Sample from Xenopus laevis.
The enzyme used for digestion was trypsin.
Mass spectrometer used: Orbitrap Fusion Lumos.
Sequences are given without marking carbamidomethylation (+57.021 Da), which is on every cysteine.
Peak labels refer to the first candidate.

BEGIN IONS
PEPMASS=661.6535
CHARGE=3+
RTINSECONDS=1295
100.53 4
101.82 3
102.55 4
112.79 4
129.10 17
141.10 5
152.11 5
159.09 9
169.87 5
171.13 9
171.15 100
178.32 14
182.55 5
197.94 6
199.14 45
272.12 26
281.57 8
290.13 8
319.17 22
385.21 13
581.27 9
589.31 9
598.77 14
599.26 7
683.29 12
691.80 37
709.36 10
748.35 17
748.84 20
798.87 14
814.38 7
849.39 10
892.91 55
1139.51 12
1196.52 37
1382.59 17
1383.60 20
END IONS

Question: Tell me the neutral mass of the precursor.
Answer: Result 1981.939 Da; calc: (m/z − 1.00728) × 3.

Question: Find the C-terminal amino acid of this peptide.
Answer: R, that is, arginine.

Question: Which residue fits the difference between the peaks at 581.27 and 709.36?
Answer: A gap of 128.09 fits lysine (K), residue mass 128.09.

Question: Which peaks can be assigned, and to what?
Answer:
319.17: y3+
581.27: y5+
709.36: y6+
1139.51: y10+
1196.52: y11+
598.77: y11++
1382.59: y12+
691.80: y12++
748.35: y13++
798.87: y14++
849.39: y15++
892.91: y16++
199.14: b2+
683.29: y12-NH3++
171.15: a2+
272.12: int. STT-H2O
290.13: int. STT
159.09: Imm-W
748.84: y13++ M+1
1383.60: y12+ M+1

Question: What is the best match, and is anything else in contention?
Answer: VVSTTLWGEDADKFDGSR
Confidence: 99%
Next best: n/a

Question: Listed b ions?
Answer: b2.

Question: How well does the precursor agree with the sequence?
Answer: Theoretical m/z 661.6533; mass error +0.3 ppm.

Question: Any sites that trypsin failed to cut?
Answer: Uncut after K13; total 1.

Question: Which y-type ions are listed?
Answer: y3, y5, y6, y10, y11, y12, y13, y14, y15 and y16.